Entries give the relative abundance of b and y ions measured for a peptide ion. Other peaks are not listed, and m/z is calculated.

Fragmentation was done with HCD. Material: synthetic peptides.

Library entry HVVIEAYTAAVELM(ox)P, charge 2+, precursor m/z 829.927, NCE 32
116.071 36 y1
237.135 37 b2
263.106 53 y2
336.203 20 b3
449.287 17 b4
457.243 26 b8++
492.761 35 b9++
528.280 100 b10++
577.814 29 b11++
578.330 37 b5
649.367 25 b6
812.430 32 b7
913.478 16 b8
984.515 28 b9
1055.552 73 b10
1154.620 31 b11
1283.663 20 b12

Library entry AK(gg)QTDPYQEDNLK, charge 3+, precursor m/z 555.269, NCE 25
147.113 8 y1
260.197 3 y2
314.182 46 b2
329.661 7 b5++
373.688 9 y6++
374.240 5 y3
378.188 21 b6++
442.241 10 b3
459.719 6 b7++
489.267 10 y4
503.746 72 y8++
523.749 7 b8++
543.289 11 b4
561.259 4 y9++
618.309 50 y5
658.315 57 b5
675.812 8 y11++
746.368 100 y6
755.368 18 b6
909.431 22 y7
918.432 14 b7
1006.484 24 y8

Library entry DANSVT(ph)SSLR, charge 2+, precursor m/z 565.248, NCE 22
175.119 22 y1
187.071 33 b2
301.114 26 b3
375.235 19 y3
388.146 29 b4
462.267 24 y4
472.216 100 y8++
487.215 12 b5
643.281 74 y5
742.349 44 y6
829.382 86 y7
943.424 33 y8

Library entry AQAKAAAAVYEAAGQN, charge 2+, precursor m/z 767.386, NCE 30
133.061 21 y1
136.074 56 imm(Y)
200.103 35 b2
261.119 39 y2
318.141 38 y3
389.178 28 y4
391.730 21 b9++
460.215 26 y5
470.272 22 b5
473.261 34 b10++
537.783 77 b11++
541.309 19 b6
573.301 18 b12++
589.258 17 y6
612.346 21 b7
683.383 33 b8
752.321 17 y7
782.452 100 b9
945.515 18 b10
1074.558 22 b11
1145.595 20 b12

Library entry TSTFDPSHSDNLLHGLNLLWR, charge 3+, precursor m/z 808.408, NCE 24
189.087 11 b2
504.791 44 y8++
552.230 33 b5
674.896 22 y11++
775.926 11 y13++
776.855 22 b14++
814.493 11 y6
871.515 33 y7
936.497 100 y16++
994.011 33 y17++
1008.574 22 y8
1067.545 22 y18++
1118.069 22 y19++
1415.644 11 b13

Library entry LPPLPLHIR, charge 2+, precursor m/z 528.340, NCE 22
175.119 1 y1
211.144 43 b2
308.197 3 b3
318.203 1 y5++
421.281 9 b4
423.271 17 y7++
471.798 100 y8++
635.399 20 y5
748.483 2 y6
845.536 80 y7
942.588 1 y8

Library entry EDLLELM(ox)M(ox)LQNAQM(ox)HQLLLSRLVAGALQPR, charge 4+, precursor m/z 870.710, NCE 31
175.119 14 y1
245.077 71 b2
358.161 86 b3
471.245 29 b4
600.288 29 b5
640.893 14 y12++
744.751 29 y20+++
753.978 29 y14++
787.438 29 y21+++
818.007 29 y15++
825.132 29 y22+++
874.144 57 y23+++
886.536 29 y16++
923.156 71 y24+++
923.476 100 b23+++
960.054 14 y17++
960.850 57 y25+++
1003.865 57 y26+++
1024.083 29 y18++
1041.559 29 y27+++
1059.602 14 y19++
1116.623 57 y20++
1180.653 43 y21++
1237.195 14 y22++